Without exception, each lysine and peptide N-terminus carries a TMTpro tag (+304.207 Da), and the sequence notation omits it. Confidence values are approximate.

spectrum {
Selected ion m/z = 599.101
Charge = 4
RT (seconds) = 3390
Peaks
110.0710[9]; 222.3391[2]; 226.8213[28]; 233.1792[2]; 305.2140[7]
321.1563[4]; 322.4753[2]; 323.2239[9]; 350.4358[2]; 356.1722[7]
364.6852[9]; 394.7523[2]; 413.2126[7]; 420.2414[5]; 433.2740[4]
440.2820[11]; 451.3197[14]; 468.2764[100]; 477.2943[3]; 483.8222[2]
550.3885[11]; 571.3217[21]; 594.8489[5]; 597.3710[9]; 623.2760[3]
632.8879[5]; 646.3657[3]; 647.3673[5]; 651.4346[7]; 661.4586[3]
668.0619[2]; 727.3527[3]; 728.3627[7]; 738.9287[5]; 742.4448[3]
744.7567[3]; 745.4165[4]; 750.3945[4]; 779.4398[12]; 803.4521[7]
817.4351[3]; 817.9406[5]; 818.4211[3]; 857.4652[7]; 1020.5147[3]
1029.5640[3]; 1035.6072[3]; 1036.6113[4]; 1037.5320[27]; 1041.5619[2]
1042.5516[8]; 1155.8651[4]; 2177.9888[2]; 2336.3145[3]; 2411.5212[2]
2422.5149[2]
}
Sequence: DLKIDAPDEHTVK
Match confidence: 0.99
Other possibilities: n/a
Modified residues: only the fixed ones
Elemental formula: C88[13C]21H180N20[15N]6O32
Cleavages seen: 8 of 12
Order not fixed by the main ion series: L2-D5, P7-D8
Peak annotations: {"110.0710": "imm(H)", "305.2140": "intact tag", "394.7523": "y4 2+", "420.2414": "b1", "451.3197": "y1", "550.3885": "y2", "594.8489": "prec-NH3 4+", "597.3710": "b5 2+", "632.8879": "b6 2+", "651.4346": "y3", "738.9287": "b8 2+", "803.4521": "b9 2+"}

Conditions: The proteins had been digested by trypsin. Data acquired on Orbitrap Fusion Lumos.